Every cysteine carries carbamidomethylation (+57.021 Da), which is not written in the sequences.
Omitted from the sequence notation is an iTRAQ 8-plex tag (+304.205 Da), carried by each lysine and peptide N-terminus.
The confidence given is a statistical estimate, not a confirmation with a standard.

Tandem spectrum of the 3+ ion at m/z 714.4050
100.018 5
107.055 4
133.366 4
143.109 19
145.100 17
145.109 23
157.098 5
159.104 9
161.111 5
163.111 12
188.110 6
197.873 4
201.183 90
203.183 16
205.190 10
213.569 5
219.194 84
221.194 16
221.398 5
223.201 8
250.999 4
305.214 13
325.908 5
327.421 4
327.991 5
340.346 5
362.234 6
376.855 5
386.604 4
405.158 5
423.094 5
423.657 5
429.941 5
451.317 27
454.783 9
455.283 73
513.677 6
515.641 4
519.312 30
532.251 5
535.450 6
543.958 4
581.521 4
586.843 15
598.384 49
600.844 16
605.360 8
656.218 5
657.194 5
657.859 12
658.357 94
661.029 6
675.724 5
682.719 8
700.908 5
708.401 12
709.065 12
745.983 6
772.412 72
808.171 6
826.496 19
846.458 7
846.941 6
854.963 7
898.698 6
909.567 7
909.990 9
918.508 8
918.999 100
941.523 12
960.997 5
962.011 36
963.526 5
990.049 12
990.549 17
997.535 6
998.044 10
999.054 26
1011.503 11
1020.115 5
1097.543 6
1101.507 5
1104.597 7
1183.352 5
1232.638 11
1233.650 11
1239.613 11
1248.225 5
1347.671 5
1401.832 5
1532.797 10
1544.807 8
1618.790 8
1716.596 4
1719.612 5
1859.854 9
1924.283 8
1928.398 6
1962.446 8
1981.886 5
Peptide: GKDQYDLDFK - 99%
Precursor mass error: -0.0 ppm
Intensity explained: 33%
Annotation: cleaved tag (305.214), b1 (362.234), y1 (451.317), b3 2+ (455.283), b4 2+ (519.312), y2 (598.384), b5 2+ (600.844), b6 2+ (658.357), parent-H2O 3+ (708.401), b8 2+ (772.412), y4 (826.496), b3 (909.567), y5 (941.523), y7 (1232.638), y7 13C (1233.650), y8 (1347.671)

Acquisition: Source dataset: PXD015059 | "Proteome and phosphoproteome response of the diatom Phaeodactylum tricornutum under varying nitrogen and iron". The sample was taken from Phaeodactylum tricornutum. Recorded for this sample: material: cells; fraction: fraction 2. What were the spectra measured on? LTQ Orbitrap Velos.